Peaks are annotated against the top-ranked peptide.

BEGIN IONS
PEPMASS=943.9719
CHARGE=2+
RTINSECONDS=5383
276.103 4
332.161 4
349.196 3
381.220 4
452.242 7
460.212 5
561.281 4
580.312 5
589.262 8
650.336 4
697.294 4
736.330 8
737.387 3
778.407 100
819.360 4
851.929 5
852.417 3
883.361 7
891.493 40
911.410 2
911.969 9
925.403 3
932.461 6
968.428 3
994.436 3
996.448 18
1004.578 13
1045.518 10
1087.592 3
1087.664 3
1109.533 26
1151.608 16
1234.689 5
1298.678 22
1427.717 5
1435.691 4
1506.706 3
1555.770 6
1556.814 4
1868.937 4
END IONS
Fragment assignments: y8+ = 778.407, y9+ = 891.493, b9+ = 1109.533, y12+ = 1298.678, b8+ = 996.448, y11+ = 1151.608, y10+ = 1004.578, p-CH4SO++ = 911.969, b5+ = 589.262, b6+ = 736.330, y4+ = 452.242, b7+ = 883.361, y14+ = 1555.770, y13+ = 1427.717, y6+ = 580.312, y15++ = 851.929, b3+ = 332.161, y3+ = 381.220, b13+ = 1435.691, b14+ = 1506.706
Best match: LAM(ox)QEFM(ox)ILPTGAASFK [very strong, 99%]
Mods: oxidation on M3 and oxidation on M7; Chemical formula: C85H135N19O25S2; Share of listed intensity explained: 80%; Backbone bonds with an ion: 11 of 16

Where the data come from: Sample conditions: organism: Hordeum vulgare; strain: Golden Promise; material: embryo; extract: phosphopeptide enrichment (HAMMOC, titania). Digestion was done with trypsin. Instrument for these spectra: TripleTOF 5600.